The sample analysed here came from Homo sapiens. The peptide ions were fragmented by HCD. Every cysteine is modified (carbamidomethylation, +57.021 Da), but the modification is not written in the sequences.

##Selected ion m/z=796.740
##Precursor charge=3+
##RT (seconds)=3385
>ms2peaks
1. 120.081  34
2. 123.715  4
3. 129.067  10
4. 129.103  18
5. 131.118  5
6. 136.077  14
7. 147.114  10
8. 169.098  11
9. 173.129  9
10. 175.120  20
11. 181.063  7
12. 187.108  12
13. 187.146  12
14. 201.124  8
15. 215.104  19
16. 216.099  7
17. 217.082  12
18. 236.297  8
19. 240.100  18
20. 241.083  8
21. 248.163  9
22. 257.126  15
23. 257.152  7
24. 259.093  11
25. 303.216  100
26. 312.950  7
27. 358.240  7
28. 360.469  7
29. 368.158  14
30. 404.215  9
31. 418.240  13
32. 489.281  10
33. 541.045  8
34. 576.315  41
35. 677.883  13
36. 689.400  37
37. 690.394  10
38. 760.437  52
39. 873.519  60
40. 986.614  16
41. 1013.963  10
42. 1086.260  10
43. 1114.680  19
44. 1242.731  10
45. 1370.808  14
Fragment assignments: 175.12: y1 +R; 303.22: y2 +K; 418.24: y3 +D; 489.28: y4 +A; 576.32: y5 +S; 689.40: y6 +L; 760.44: y7 +A; 873.52: y8 +L; 986.61: y9 +I; 1114.68: y10 +Q; 1242.73: y11 +Q; 215.10: b2 +VD; 187.11: a2; 173.13: int. LS-CO; 201.12: int. LS; 217.08: int. DT; 241.08: int. EE-H2O; 257.13: int. QQ; 259.09: int. EE
Top candidate: VDTN[Deamidated]DEETIQQQILALSADKR
Assignment confidence: low
Close rivals: VDTNDEETIQ[Deamidated]QQILALSADKR [very low]; VDTNDEETIQQQILALSADKR at M+1 [very low]
Observed mass: 2387.198 Da